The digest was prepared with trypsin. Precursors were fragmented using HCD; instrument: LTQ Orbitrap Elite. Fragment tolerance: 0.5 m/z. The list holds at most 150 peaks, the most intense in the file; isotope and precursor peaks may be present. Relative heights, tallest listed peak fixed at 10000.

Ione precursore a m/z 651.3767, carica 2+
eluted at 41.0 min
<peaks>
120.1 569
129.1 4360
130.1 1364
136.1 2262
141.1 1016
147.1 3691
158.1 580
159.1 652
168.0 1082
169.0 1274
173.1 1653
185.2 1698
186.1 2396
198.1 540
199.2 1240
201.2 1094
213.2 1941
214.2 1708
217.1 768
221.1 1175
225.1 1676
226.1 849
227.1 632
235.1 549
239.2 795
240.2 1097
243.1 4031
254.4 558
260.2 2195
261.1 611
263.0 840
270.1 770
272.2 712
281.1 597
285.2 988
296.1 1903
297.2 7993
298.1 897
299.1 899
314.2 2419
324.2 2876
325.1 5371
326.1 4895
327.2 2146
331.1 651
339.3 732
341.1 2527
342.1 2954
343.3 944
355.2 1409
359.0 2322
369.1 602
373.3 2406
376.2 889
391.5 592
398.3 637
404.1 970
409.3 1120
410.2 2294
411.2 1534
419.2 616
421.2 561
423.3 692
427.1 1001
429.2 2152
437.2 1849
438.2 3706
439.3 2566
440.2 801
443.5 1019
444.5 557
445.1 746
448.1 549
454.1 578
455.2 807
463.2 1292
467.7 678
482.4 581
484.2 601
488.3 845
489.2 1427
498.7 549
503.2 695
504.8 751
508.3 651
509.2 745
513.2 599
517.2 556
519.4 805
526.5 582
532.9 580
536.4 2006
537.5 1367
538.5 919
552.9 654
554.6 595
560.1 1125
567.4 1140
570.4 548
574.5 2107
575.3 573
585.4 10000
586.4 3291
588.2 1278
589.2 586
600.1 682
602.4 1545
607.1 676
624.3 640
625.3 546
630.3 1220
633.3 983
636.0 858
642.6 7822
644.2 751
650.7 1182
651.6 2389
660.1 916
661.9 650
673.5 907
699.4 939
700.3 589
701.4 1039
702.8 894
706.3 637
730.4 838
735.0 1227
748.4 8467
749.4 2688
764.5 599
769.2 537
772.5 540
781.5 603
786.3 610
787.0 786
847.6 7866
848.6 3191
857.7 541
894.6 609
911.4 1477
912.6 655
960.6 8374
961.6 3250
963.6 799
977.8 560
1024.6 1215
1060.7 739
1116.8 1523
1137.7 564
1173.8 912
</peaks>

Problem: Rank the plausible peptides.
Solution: QGGVIVYPDLIK
ID confidence: 0.99
Also possible: nothing close

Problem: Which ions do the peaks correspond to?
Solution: 147.1 -> y1+, 260.2 -> y2+, 373.3 -> y3+, 488.3 -> y4+, 585.4 -> y5+, 748.4 -> y6+, 847.6 -> y7+, 960.6 -> y8+, 1173.8 -> y11+, 186.1 -> b2+, 243.1 -> b3+, 342.1 -> b4+, 455.2 -> b5+, 129.1 -> y1-H2O+, 567.4 -> y5-H2O+, 730.4 -> y6-H2O+, 168.0 -> b2-H2O+, 169.0 -> b2-NH3+, 225.1 -> b3-H2O+, 324.2 -> b4-H2O+, 325.1 -> b4-NH3+, 437.2 -> b5-H2O+, 438.2 -> b5-NH3+, 536.4 -> b6-H2O+, 699.4 -> b7-H2O+, 911.4 -> b9-H2O+, 1024.6 -> b10-H2O+, 1137.7 -> b11-H2O+, 158.1 -> a2+, 314.2 -> a4+, 642.6 -> prec-H2O++, 136.1 -> imm(Y), 586.4 -> y5+ isotope, 749.4 -> y6+ isotope, 848.6 -> y7+ isotope, 961.6 -> y8+ isotope